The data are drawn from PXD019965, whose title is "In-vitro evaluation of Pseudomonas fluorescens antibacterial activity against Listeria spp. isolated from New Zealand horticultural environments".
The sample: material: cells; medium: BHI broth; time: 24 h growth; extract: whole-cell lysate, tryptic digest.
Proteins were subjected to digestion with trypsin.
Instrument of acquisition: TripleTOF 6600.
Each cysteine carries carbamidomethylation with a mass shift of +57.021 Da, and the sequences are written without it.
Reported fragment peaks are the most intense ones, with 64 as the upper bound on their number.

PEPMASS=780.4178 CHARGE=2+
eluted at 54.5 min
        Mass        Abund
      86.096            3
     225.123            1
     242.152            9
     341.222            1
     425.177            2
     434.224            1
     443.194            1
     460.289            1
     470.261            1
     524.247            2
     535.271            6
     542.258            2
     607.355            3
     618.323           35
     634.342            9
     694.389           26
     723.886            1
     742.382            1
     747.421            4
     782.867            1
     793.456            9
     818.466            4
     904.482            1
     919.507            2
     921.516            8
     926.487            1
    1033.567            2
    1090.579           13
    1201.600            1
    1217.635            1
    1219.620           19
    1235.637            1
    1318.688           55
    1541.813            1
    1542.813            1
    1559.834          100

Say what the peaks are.
- y4, 434.224
- y5, 535.271
- y6, 634.342
- y7, 747.421
- y8, 818.466
- y9, 919.507
- y10, 1033.567
- y11, 1090.579
- y12, 1219.620
- y13, 1318.688
- y14(2+), 723.886
- b2, 242.152
- b3, 341.222
- b4, 470.261
- b7, 742.382
- b9, 926.487
- y12-H2O, 1201.600
- b2-NH3, 225.123
- parent, 1559.834
- imm. L/I, 86.096

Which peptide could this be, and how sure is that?
IQVEGNTAIVTGTEK
Confidence in the match: secure